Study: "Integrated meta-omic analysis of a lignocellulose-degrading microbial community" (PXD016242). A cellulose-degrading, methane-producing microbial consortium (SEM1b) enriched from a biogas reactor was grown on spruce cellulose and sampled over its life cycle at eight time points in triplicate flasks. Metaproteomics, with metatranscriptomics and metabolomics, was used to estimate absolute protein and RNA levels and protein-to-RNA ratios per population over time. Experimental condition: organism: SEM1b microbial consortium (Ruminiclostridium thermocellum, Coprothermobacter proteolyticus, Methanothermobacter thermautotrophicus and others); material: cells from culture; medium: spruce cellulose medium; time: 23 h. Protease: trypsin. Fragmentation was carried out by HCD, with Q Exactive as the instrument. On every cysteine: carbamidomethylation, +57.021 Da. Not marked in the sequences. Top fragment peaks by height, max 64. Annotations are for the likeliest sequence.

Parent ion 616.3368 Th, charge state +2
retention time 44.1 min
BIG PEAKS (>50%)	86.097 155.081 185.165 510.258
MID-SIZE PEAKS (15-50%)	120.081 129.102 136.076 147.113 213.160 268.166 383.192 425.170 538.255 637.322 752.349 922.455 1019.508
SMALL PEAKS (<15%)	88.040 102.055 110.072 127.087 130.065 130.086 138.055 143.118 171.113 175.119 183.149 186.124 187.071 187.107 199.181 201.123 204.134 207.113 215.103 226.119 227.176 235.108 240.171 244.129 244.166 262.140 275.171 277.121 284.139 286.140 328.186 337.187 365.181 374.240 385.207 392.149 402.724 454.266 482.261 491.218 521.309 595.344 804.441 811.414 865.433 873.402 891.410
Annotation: [(147.113, "y(1)"), (262.140, "y(2)"), (425.170, "y(3)"), (538.255, "y(4)"), (637.322, "y(5)"), (752.349, "y(6)"), (865.433, "y(7)"), (922.455, "y(8)"), (1019.508, "y(9)"), (510.258, "y(9)(2+)"), (213.160, "b(2)"), (595.344, "b(6)"), (129.102, "y(1)-H2O"), (130.086, "y(1)-NH3"), (244.129, "y(2)-H2O"), (185.165, "a(2)"), (127.087, "int(PG-CO)"), (143.118, "int(GI-CO)"), (155.081, "int(PG)"), (171.113, "int(GI)"), (187.107, "int(DV-CO)"), (215.103, "int(DV)"), (268.166, "int(LPG)"), (277.121, "int(LM(+31.99))"), (286.140, "int(GID)"), (328.186, "int(IDV)"), (383.192, "int(PGID)"), (385.207, "int(GIDV)"), (392.149, "int(LM(+31.99)D)"), (482.261, "int(PGIDV)"), (491.218, "int(DVLM(+31.99))"), (86.097, "immonium L/I"), (88.040, "immonium D")]
Peptide: VLPGIDVLM(+31.99)DK
Chance of being right: 0.90
PTMs: dioxidation on M9; Molecular formula: C54H94N12O18S; Precursor mass error: +4.9 ppm; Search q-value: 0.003; Neutral mass: 1230.659 Da